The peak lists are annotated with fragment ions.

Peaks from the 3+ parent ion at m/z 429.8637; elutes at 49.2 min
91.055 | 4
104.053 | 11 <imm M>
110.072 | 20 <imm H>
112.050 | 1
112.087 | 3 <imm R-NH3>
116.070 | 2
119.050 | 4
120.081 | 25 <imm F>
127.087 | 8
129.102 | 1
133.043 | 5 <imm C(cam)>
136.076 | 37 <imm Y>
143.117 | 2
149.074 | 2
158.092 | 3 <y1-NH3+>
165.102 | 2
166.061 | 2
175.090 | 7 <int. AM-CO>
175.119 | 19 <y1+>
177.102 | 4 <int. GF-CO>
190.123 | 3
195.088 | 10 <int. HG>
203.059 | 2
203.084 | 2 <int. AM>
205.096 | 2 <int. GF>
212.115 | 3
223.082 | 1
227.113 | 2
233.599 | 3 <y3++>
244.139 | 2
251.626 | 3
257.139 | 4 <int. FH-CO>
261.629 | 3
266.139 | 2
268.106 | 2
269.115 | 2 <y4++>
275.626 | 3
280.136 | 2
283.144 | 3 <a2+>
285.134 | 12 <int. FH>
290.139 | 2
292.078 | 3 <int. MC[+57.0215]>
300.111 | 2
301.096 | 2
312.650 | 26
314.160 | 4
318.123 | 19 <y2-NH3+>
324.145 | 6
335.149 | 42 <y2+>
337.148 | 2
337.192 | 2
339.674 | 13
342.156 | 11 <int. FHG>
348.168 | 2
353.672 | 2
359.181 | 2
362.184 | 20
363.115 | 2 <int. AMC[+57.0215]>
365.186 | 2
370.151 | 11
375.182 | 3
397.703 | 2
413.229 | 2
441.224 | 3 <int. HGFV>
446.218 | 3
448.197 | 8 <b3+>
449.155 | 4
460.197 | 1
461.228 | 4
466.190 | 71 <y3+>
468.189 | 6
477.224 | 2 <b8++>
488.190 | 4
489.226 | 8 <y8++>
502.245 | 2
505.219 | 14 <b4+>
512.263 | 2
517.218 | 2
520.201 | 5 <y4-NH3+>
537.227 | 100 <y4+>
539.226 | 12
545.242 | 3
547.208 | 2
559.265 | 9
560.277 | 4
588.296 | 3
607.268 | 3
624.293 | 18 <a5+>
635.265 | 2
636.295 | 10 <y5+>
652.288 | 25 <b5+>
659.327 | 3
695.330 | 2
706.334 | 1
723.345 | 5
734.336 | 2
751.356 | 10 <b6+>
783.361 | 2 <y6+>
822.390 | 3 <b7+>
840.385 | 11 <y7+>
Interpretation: YFHGFVAMC[+57.0215]R
Chance of being right: 99%
Modifications: carbamidomethylation on C9; Elemental formula: C59H82N16O13S2; Theoretical neutral mass: 1286.5689 Da; Matched intensity: 69%; Source protein: Chromodomain-helicase-DNA-binding protein 8 (CHD8, Q9HCK8); Organism: Homo sapiens; Neutral mass: 1286.569 Da; Stretches of unproven order: Y1-F2

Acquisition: Sample origin: Homo sapiens. Conditions of this sample: strain: U2OS; treatment: hydroxyurea; time: 24 h; extract: His10-SUMO-2 conjugate purification (denaturing). Digestion protease: trypsin. The spectra were recorded with HCD fragmentation.